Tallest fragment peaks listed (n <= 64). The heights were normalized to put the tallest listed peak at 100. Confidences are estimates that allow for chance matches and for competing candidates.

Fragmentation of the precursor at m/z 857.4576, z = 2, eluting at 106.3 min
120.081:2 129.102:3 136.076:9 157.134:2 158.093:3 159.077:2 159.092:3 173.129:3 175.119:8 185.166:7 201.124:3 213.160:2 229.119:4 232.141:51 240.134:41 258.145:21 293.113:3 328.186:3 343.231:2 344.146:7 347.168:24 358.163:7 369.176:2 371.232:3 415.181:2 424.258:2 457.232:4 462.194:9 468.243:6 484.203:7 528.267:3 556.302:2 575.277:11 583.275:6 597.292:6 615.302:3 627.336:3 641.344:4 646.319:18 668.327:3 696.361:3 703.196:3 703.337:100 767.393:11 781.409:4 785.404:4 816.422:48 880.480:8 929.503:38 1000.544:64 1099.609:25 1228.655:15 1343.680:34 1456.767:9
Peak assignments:
158.093 → y1-NH3
159.077 → b2
173.129 → int. TV-CO
175.119 → y1
185.166 → int. VI-CO
201.124 → int. TV
213.160 → int. VI
229.119 → int. ID
232.141 → y2
240.134 → b3-H2O
258.145 → b3
328.186 → int. VID
344.146 → int. DEV
347.168 → y3
358.163 → int. IDE
371.232 → b4
415.181 → int. DEVA
457.232 → int. VIDE
462.194 → y4
468.243 → b5-H2O
575.277 → y5
597.292 → b6-H2O
615.302 → b6
646.319 → y6
696.361 → b7-H2O
703.337 → y7
767.393 → b8-H2O
785.404 → b8
816.422 → y8
880.480 → b9-H2O
929.503 → y9
1000.544 → y10
1099.609 → y11
1228.655 → y12
1343.680 → y13
1456.767 → y14
First choice: GTVIDEVALLGALDDGR (confident)
Explained intensity: 91%
Residues the ladder does not order: G1-T2

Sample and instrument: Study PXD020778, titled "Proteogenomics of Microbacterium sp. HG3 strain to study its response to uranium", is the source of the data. The sample was prepared from Microbacterium sp. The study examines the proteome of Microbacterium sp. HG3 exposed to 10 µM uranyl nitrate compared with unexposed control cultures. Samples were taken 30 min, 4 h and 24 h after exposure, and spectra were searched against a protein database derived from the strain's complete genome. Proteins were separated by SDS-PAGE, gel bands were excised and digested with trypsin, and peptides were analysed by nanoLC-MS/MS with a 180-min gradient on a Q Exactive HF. Conditions of this sample: strain: HG3. Protein cleavage by trypsin. The instrument in this experiment was Q Exactive HF.